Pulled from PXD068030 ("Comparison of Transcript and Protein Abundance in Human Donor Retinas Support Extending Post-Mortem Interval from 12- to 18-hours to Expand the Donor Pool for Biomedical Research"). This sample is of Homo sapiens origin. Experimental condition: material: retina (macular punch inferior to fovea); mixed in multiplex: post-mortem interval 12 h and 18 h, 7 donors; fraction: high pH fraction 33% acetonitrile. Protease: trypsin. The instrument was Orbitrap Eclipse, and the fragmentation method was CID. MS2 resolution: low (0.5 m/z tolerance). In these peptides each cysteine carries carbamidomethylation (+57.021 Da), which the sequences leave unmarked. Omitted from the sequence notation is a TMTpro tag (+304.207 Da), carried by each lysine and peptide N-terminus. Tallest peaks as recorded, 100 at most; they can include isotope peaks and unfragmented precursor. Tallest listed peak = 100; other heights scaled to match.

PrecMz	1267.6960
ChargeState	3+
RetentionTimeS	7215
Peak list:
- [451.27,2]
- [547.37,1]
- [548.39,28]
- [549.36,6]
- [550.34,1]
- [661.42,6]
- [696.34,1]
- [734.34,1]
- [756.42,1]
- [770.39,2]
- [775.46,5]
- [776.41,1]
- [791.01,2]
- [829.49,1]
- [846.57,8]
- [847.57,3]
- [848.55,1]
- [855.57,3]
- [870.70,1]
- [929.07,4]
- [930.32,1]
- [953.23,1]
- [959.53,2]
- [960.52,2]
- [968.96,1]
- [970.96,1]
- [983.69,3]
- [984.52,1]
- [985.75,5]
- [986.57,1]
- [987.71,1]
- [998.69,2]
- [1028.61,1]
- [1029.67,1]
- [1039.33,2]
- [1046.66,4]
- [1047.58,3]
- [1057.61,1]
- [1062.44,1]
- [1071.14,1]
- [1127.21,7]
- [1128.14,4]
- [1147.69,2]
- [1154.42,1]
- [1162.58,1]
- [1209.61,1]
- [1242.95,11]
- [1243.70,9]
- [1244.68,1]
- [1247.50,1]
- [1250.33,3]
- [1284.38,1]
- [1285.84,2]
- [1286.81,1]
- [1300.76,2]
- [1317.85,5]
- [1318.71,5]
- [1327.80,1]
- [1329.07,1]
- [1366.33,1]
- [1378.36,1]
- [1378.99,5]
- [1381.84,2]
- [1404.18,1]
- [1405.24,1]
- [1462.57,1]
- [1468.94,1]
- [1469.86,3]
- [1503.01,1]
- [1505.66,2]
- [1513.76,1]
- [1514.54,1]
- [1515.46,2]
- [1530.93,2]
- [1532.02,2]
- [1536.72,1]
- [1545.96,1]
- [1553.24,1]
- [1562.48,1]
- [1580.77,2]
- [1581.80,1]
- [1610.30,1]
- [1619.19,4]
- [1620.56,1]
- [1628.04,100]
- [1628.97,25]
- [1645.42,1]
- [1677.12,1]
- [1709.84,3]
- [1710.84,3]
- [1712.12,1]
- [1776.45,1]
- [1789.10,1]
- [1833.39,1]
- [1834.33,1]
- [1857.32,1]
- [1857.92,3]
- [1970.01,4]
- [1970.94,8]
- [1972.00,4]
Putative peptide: LEGLTDEFEELEFLSTINVGLTSIANLPK (prob. 99%)
Modifications: only the fixed ones
Monoisotopic mass: 3800.0632 Da
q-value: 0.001
Marked peaks:
548.39,y2
549.36,y2 M+1
661.42,y3
775.46,y4
776.41,y4 M+1
846.57,y5
847.57,y5 M+1
855.57,b12^2
929.07,b13^2
959.53,y6
960.52,y6 M+1
985.75,b14^2
1127.21,b17-18^2
1242.95,b19^2
1243.70,y9-17
1244.68,y9-17 M+1
1317.85,y10
1580.77,b11
1581.80,b11 M+1
1628.04,y27^2
1709.84,b12
1710.84,b12 M+1
1970.01,b14